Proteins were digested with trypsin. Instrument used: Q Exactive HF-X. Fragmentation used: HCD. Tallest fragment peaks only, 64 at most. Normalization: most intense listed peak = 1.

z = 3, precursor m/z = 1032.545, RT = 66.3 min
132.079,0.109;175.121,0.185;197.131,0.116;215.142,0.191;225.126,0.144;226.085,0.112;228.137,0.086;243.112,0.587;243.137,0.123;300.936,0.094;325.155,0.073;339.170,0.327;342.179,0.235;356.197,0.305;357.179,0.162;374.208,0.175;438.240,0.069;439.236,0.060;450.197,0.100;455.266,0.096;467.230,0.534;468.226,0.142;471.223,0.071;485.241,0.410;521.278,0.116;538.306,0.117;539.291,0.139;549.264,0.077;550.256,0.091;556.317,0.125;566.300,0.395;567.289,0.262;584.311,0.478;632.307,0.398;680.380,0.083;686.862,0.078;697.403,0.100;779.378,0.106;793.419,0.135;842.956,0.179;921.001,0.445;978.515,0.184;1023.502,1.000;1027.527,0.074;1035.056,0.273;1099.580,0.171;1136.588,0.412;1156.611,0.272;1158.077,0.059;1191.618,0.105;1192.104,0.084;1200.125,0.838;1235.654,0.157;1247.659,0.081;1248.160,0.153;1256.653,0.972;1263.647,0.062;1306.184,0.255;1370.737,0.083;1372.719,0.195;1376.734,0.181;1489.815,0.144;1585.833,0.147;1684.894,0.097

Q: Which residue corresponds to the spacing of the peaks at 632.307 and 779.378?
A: A residue mass of 147.068, that of phenylalanine (F), matches the observed gap of 147.071.

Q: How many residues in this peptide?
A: The peptide has 29 residues.

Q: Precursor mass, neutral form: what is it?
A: 3094.613 Da, where the mass equals 3 times (m/z − 1.00728).

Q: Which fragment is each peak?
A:
- 175.121: y1 +R
- 632.307: y6
- 779.378: y7 +F
- 1023.502: y9 +PF
- 1136.588: y10 +L
- 1235.654: y11 +V
- 1372.719: y12 +H
- 686.862: y12^2
- 1585.833: y15 +GGV
- 793.419: y15^2
- 1684.894: y16 +V
- 842.956: y16^2
- 921.001: y18^2 +GV
- 978.515: y19^2 +N[+0.9840]
- 1035.056: y20^2 +L
- 1099.580: y21^2 +E
- 1156.611: y22^2 +N
- 1200.125: y23^2 +S
- 1256.653: y24^2 +L
- 1306.184: y25^2 +V
- 243.137: b2 +EL
- 357.179: b3 +N
- 485.241: b4 +Q
- 584.311: b5 +V
- 697.403: b6 +L
- 1027.527: b9 +SNE
- 1247.659: y24-18^2
- 225.126: b2-18
- 339.170: b3-18
- 467.230: b4-18
- 566.300: b5-18
- 567.289: b5-17
- 215.142: a2
- 556.317: a5
- 228.137: internal-LN
- 243.112: internal-NQ
- 342.179: internal-NQV
- 356.197: internal-LNQ
- 455.266: internal-LNQV
- 1248.160: y24-18^2 isotope

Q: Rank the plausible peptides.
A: {"ELNQVLSNELN[+0.9840]GVVGGVHVLPFFPSTGDR": "99%"}

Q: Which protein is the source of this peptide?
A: Sucrose phosphorylase (gtfA, A0AB35FY39, Leuconostoc gelidum), residues 23 to 51 (shared; other genes: 2).

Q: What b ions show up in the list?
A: b2, b3, b4, b5, b6 and b9.